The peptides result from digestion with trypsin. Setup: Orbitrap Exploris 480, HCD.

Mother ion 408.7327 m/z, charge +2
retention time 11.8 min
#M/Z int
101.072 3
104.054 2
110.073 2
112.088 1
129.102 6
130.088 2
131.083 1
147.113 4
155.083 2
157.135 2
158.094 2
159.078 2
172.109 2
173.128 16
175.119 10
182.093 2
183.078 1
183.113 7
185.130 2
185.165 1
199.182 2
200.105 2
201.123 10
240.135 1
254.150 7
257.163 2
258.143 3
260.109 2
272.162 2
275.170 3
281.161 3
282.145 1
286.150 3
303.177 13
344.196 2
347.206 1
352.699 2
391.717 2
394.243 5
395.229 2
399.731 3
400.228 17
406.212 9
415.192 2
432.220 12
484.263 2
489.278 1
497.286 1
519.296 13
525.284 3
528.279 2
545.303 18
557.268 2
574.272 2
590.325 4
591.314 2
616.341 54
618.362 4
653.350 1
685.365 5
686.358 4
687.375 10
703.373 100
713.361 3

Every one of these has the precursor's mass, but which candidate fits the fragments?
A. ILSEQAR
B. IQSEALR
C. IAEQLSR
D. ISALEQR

Answer: D (ISALEQR).

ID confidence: 99%
Fragment matches: {"imm Q": 101.07, "imm R-NH3": 112.09, "internal-SA-CO": 131.08, "internal-AL-CO": 157.14, "y1-NH3": 158.09, "internal-SA": 159.08, "a2": 173.13, "y1": 175.12, "b2-H2O": 183.11, "internal-AL": 185.13, "b2": 201.12, "b3-H2O": 254.15, "b3": 272.16, "y2-NH3": 286.15, "y2": 303.18, "precursor-H2O 2+": 399.73, "y3-NH3": 415.19, "y3": 432.22, "y4-NH3": 528.28, "y4": 545.30, "y5": 616.34, "y6-H2O": 685.37, "y6": 703.37}